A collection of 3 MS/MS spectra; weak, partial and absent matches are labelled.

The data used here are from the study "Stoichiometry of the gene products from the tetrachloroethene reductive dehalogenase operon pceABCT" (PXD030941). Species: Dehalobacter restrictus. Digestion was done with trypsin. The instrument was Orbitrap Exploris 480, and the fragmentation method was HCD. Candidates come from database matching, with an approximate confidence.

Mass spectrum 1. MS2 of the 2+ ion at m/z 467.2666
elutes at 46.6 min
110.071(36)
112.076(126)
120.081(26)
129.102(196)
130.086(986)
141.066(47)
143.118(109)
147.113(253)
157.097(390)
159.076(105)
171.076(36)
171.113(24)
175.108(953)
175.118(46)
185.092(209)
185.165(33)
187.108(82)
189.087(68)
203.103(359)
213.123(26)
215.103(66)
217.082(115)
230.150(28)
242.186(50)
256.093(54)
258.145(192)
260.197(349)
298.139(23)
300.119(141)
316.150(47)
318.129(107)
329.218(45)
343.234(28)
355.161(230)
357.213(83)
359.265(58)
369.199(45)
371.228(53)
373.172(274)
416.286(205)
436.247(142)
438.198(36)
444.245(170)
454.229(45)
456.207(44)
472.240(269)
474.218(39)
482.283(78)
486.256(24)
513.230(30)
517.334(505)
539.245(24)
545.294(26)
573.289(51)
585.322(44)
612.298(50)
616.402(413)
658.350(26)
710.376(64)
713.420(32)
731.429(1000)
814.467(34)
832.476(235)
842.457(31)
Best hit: TTDVTGVIK 0.99
Mass error: +0.8 ppm
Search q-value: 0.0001
Residues whose order the peaks leave open: none
Fragment ions:
110.071(36) = ?
112.076(126) = ?
120.081(26) = ?
129.102(196) = y_1-H2O
130.086(986) = y_1-NH3
141.066(47) = internal TG-H2O
143.118(109) = ?
147.113(253) = y_1
157.097(390) = internal GV
159.076(105) = internal TG
171.076(36) = ?
171.113(24) = ?
175.108(953) = a_2
175.118(46) = ?
185.092(209) = b_2-H2O
185.165(33) = ?
187.108(82) = internal DV-CO
189.087(68) = internal TD-CO
203.103(359) = b_2
213.123(26) = ?
215.103(66) = internal DV
217.082(115) = internal TD
230.150(28) = ?
242.186(50) = y_2-H2O
256.093(54) = ?
258.145(192) = internal VTG
260.197(349) = y_2
298.139(23) = internal TDV-H2O
300.119(141) = b_3-H2O
316.150(47) = internal TDV
318.129(107) = b_3
329.218(45) = ?
343.234(28) = ?
355.161(230) = ?
357.213(83) = y_7-H2O²⁺
359.265(58) = y_3
369.199(45) = ?
371.228(53) = internal TGVI
373.172(274) = internal DVTG
416.286(205) = y_4
436.247(142) = ?
438.198(36) = ?
444.245(170) = ?
454.229(45) = ?
456.207(44) = ?
472.240(269) = ?
474.218(39) = ?
482.283(78) = ?
486.256(24) = ?
513.230(30) = ?
517.334(505) = y_5
539.245(24) = ?
545.294(26) = ?
573.289(51) = ?
585.322(44) = ?
612.298(50) = ?
616.402(413) = y_6
658.350(26) = ?
710.376(64) = ?
713.420(32) = y_7-H2O
731.429(1000) = y_7
814.467(34) = y_8-H2O
832.476(235) = y_8
842.457(31) = ?

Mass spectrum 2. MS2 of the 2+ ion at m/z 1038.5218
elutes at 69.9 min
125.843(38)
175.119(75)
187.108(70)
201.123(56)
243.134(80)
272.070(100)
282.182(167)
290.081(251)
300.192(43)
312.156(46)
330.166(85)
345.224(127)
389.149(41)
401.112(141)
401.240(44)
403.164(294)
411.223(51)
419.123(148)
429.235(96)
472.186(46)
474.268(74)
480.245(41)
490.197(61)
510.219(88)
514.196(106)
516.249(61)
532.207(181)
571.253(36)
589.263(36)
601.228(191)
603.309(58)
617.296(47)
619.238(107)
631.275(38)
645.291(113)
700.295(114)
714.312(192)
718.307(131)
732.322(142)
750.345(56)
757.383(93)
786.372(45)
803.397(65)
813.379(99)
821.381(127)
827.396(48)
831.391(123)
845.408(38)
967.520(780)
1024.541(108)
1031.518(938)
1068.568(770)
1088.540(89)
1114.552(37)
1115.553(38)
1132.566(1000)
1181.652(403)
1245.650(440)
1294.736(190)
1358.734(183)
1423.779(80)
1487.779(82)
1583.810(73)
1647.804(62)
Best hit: VSIEC(+57.02)ELITPIAM(+15.99)EEGLR 0.99
Mass error: +0.6 ppm
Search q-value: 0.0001
Residues whose order the peaks leave open: V1-S2, P10-I11, G16-L17
Fragment ions:
125.843(38) = ?
175.119(75) = y_1
187.108(70) = b_2
201.123(56) = internal SI
243.134(80) = internal IE
272.070(100) = internal EC(+57.02)-H2O
282.182(167) = b_3-H2O
290.081(251) = internal EC(+57.02)
300.192(43) = b_3
312.156(46) = internal SIE-H2O
330.166(85) = internal SIE
345.224(127) = y_3
389.149(41) = ?
401.112(141) = internal EC(+57.02)E-H2O
401.240(44) = a_4
403.164(294) = internal IEC(+57.02)
411.223(51) = b_4-H2O
419.123(148) = internal EC(+57.02)E
429.235(96) = b_4
472.186(46) = ?
474.268(74) = y_4
480.245(41) = ?
490.197(61) = internal SIEC(+57.02)
510.219(88) = ?
514.196(106) = ?
516.249(61) = internal C(+57.02)ELI
532.207(181) = internal IEC(+57.02)E
571.253(36) = b_5-H2O
589.263(36) = b_5
601.228(191) = ?
603.309(58) = y_5
617.296(47) = ?
619.238(107) = ?
631.275(38) = ?
645.291(113) = ?
700.295(114) = b_6-H2O
714.312(192) = ?
718.307(131) = b_6
732.322(142) = ?
750.345(56) = y_6
757.383(93) = y_7-CH4SO
786.372(45) = ?
803.397(65) = a_7
813.379(99) = b_7-H2O
821.381(127) = y_7
827.396(48) = ?
831.391(123) = b_7
845.408(38) = ?
967.520(780) = y_9-CH4SO
1024.541(108) = ?
1031.518(938) = y_9
1068.568(770) = y_10-CH4SO
1088.540(89) = ?
1114.552(37) = y_10-H2O
1115.553(38) = y_10-H2O iso1
1132.566(1000) = y_10
1181.652(403) = y_11-CH4SO
1245.650(440) = y_11
1294.736(190) = y_12-CH4SO
1358.734(183) = y_12
1423.779(80) = y_13-CH4SO
1487.779(82) = y_13
1583.810(73) = y_14-CH4SO
1647.804(62) = y_14

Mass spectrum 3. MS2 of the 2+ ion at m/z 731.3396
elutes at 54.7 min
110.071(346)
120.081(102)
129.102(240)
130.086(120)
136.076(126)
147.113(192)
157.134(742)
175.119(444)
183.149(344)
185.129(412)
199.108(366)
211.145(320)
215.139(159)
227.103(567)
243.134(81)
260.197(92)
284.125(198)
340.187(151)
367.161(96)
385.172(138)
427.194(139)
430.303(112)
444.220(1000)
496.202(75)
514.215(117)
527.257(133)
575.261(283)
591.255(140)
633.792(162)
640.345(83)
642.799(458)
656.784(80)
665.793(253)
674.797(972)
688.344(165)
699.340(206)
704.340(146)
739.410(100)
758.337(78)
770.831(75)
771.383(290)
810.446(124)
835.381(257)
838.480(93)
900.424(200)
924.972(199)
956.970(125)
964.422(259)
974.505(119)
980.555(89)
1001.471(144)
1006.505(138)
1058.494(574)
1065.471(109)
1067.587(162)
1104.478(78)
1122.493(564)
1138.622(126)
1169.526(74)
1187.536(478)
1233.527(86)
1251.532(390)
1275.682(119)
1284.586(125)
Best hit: LPEGTEMIM(+15.99)PGDR 0.70; LPEGTEM(+15.99)IMPGDR 0.30
The fragments leave the site open.
Fragment ions, assuming the first:
110.071(346) = ?
120.081(102) = ?
129.102(240) = ?
130.086(120) = ?
136.076(126) = ?
147.113(192) = ?
157.134(742) = ?
175.119(444) = y_1
183.149(344) = a_2
185.129(412) = ?
199.108(366) = ?
211.145(320) = b_2
215.139(159) = ?
227.103(567) = ?
243.134(81) = ?
260.197(92) = ?
284.125(198) = internal PEG
340.187(151) = b_3
367.161(96) = ?
385.172(138) = internal PEGT
427.194(139) = y_4-NH3
430.303(112) = ?
444.220(1000) = y_4
496.202(75) = ?
514.215(117) = internal PEGTE
527.257(133) = y_5-CH4SO
575.261(283) = ?
591.255(140) = y_5
633.792(162) = ?
640.345(83) = y_6-CH4SO
642.799(458) = y_12-CH4SO²⁺
656.784(80) = ?
665.793(253) = y_12-H2O²⁺
674.797(972) = y_12²⁺
688.344(165) = ?
699.340(206) = parent-CH4SO²⁺
704.340(146) = y_6
739.410(100) = ?
758.337(78) = b_7
770.831(75) = ?
771.383(290) = y_7-CH4SO
810.446(124) = ?
835.381(257) = y_7
838.480(93) = ?
900.424(200) = y_8-CH4SO
924.972(199) = ?
956.970(125) = ?
964.422(259) = y_8
974.505(119) = ?
980.555(89) = ?
1001.471(144) = y_9-CH4SO
1006.505(138) = ?
1058.494(574) = y_10-CH4SO
1065.471(109) = y_9
1067.587(162) = ?
1104.478(78) = y_10-H2O
1122.493(564) = y_10
1138.622(126) = ?
1169.526(74) = ?
1187.536(478) = y_11-CH4SO
1233.527(86) = y_11-H2O
1251.532(390) = y_11
1275.682(119) = ?
1284.586(125) = y_12-CH4SO